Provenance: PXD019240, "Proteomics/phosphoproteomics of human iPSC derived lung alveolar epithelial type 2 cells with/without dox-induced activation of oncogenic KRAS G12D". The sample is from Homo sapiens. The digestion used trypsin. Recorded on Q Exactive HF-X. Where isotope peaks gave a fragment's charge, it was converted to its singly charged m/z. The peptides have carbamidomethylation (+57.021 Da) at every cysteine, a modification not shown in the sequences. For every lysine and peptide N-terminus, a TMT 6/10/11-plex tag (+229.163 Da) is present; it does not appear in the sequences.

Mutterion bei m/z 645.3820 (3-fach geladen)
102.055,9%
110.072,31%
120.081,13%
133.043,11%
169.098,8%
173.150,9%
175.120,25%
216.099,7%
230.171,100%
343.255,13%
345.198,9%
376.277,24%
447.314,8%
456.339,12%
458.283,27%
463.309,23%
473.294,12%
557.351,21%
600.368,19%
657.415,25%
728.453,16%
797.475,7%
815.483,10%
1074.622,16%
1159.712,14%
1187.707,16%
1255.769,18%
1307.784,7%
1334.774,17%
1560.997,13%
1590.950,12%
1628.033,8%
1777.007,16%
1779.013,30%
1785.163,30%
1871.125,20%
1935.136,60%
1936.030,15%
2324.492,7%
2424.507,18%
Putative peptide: DVKGESLFHSK
Match confidence: very strong
Alternatives: nothing close
Modifications: only the fixed ones
Monoisotopic mass: 1933.1241 Da
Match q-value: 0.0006
Protein: Epithelial cell adhesion molecule (EPCAM, P16422)
Residues: 219-229
Organism: Homo sapiens
Fragment assignments: immonium E at 102.06, immonium H at 110.07, immonium F at 120.08, cleaved tag at 230.17, b1 at 345.20, y1 at 376.28, y2 at 463.31, y3 at 600.37, b6 at 1074.62, a7 at 1159.71, b7 at 1187.71, b8 at 1334.77